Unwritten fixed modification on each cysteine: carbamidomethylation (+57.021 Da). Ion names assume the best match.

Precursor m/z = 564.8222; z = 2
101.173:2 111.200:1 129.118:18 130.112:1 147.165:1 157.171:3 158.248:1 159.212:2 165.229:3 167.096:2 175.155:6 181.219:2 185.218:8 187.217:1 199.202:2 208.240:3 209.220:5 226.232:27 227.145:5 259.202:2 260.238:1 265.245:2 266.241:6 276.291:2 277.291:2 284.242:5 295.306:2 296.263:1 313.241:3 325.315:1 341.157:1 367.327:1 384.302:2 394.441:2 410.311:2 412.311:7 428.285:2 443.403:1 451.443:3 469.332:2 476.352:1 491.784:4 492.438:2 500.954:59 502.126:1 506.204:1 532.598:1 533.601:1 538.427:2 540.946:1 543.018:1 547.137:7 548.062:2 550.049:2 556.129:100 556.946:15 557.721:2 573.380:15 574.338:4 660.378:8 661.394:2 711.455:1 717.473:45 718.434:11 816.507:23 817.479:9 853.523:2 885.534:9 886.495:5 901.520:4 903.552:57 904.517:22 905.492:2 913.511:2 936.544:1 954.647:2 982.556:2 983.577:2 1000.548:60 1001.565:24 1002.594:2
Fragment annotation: 660.378: y6; 1000.548: y10
Suggested sequence: KPSVGSPSLTR
How sure: 60%
Neutral mass: 1127.630 Da

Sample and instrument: Recorded for this sample: run type: standard. Note that fragmentation was by HCD. The sample consists of synthetic peptides.